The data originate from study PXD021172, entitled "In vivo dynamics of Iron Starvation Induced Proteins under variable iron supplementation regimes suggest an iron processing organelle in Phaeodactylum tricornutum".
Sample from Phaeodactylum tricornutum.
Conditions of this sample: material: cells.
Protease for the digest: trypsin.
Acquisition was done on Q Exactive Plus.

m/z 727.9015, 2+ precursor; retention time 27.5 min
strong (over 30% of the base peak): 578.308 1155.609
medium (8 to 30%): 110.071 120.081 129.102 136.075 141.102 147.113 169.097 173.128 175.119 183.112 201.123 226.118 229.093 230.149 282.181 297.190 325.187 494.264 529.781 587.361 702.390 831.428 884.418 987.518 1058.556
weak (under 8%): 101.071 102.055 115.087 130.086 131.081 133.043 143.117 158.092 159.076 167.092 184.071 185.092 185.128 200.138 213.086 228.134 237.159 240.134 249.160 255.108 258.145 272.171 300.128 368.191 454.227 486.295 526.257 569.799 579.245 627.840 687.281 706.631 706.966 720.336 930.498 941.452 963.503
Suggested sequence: VTVPAGVEDGNKLR (very high)
Formula: C62H107N19O21; Calculated mass: 1453.7889 Da; Explained intensity: 64%; Order not shown by the fragments: V1-T2, G10-L13
Fragment ions: 102.055 [E immonium], 141.102 [internal-PA-CO], 158.092 [y1-NH3], 169.097 [internal-PA], 173.128 [a2], 175.119 [y1], 183.112 [b2-H2O], 201.123 [b2], 226.118 [internal-PAG], 228.134 [internal-AGV], 282.181 [b3-H2O], 325.187 [internal-VPAG], 454.227 [internal-PAGVE], 494.264 [y9++], 529.781 [y10++], 569.799 [y11-NH3++], 578.308 [y11++], 587.361 [y5], 627.840 [y12++], 702.390 [y6], 831.428 [y7], 930.498 [y8], 987.518 [y9], 1058.556 [y10], 1155.609 [y11]